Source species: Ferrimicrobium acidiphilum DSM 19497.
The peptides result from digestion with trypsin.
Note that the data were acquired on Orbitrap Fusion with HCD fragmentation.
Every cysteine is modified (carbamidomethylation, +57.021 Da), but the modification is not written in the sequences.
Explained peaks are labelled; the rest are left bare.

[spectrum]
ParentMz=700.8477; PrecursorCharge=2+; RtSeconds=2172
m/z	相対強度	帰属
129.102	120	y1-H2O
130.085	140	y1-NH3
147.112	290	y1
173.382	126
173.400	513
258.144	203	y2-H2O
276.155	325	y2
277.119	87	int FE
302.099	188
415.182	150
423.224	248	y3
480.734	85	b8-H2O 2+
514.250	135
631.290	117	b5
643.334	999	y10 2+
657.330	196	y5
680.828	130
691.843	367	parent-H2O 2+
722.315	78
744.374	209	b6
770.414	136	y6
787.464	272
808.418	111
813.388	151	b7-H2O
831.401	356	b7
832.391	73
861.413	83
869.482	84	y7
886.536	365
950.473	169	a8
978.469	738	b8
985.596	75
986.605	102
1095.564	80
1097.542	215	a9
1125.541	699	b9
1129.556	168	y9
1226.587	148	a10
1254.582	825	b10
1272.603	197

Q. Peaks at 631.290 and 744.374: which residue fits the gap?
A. It works out to 113.084, which fits leucine or isoleucine (L/I) (residue mass 113.084).

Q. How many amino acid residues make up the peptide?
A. 11 residues long.

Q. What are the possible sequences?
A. DREMVLSFFEK - high

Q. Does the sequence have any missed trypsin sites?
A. Missed sites: 1, after R2.

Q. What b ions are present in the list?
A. b5, b6, b7, b8, b9 and b10.